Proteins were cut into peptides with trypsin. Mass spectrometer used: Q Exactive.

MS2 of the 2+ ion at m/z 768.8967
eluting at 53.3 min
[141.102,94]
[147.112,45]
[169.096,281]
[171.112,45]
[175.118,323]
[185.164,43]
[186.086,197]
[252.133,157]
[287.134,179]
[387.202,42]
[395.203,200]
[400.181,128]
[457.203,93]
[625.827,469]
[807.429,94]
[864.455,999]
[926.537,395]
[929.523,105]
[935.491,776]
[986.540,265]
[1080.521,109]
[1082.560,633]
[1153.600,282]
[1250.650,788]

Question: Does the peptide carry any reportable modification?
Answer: Nope.

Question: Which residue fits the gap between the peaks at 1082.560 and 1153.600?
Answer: The spacing comes out at 71.040. That corresponds to alanine (A), residue mass 71.037.

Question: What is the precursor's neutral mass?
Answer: 1535.779 Da, calculated as (m/z − 1.00728) × 2.

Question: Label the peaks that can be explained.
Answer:
ion	m/z
y1 +R	175.118
y3 +GY	395.203
y7	807.429
y8 +G	864.455
y9 +A	935.491
y10 +F	1082.560
y11 +A	1153.600
y12 +P	1250.650
y12^2	625.827
b2 +AN	186.086
b3 +T	287.134
internal PA-28	141.102
internal PA	169.096
internal IG	171.112
internal PAFA	387.202

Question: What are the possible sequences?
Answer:
* ANTPAFAGGELIGYR, probability 99%